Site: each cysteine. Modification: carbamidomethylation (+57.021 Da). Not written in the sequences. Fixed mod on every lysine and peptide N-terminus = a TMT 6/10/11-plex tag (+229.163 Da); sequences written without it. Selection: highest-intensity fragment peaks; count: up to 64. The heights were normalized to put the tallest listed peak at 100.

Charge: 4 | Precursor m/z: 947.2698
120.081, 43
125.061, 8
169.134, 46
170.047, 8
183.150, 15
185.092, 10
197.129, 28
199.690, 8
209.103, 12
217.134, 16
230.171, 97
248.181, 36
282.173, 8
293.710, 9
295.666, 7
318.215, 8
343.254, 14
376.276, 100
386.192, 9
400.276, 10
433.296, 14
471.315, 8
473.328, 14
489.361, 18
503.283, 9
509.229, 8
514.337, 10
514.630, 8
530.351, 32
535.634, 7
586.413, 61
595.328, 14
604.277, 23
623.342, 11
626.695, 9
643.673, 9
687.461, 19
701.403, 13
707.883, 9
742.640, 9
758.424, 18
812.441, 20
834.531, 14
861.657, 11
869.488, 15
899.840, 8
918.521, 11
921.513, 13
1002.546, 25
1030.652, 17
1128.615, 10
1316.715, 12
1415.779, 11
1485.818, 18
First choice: QIETGPFLEAVAHLPPFFDCLGSPVFTPIK
P(correct): 0.90
Lower-ranked matches: n/a
Modified residues: only the fixed ones
Precursor error: +5.1 ppm
Intensity explained: 48%
Bond coverage: 11 of 29
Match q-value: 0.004
Precursor neutral mass: 3785.050 Da
Residues the ladder does not order: Q1-I2, E3-T4, P6-F7, L8-A12, H13-S23, P24-V25
Ion assignments: 376.276 y1, 230.171 tag ion, 586.413 y3, 120.081 immonium F, 1002.546 b7, 604.277 int PPFFD, 687.461 y4, 758.424 b5, 489.361 y2, 1485.818 b12, 1030.652 y7, 834.531 y5, 701.403 b4, 293.710 y3++, 471.315 b2

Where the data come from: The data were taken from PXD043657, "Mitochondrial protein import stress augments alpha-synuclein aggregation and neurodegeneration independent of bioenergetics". Species of origin: Mus musculus. Recorded for this sample: material: spinal cord, Triton X-100 insoluble fraction; extract: 0.5% Triton X-100 insoluble fraction. Proteins were cut into peptides with trypsin. Instrument used: Orbitrap Fusion Lumos.